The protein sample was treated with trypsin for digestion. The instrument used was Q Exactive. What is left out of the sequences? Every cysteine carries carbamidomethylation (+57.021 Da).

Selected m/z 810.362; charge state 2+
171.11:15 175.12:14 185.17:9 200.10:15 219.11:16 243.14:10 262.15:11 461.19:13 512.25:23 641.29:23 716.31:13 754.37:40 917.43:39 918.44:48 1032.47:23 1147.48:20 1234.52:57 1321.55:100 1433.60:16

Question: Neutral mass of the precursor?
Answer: Multiplying (m/z − 1.00728) by 2 gives a neutral mass of 1618.709 Da.

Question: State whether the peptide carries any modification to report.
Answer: Negative.

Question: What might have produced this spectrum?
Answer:
* VAQSSDDYLESYSR (confident, 99%)

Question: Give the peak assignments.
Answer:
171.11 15 b2
175.12 14 y1
185.17 9 n/a
200.10 15 internal AQ
219.11 16 n/a
243.14 10 internal LE
262.15 11 y2
461.19 13 n/a
512.25 23 y4
641.29 23 y5
716.31 13 y12-H2O++
754.37 40 y6
917.43 39 y7
918.44 48 n/a
1032.47 23 y8
1147.48 20 y9
1234.52 57 y10
1321.55 100 y11
1433.60 16 n/a

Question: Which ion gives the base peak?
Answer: mz=1321.55; ion=y11; description=the last 11 residues (SSDDYLESYSR), charge 1+

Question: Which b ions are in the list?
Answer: b2.

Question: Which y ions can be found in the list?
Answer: y1, y2, y4, y5, y6, y7, y8, y9, y10 and y11.

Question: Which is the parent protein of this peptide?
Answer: Major facilitator superfamily (MFS) profile domain-containing protein (THAPSDRAFT_23782, B8C718, Thalassiosira pseudonana), residues 496 to 509.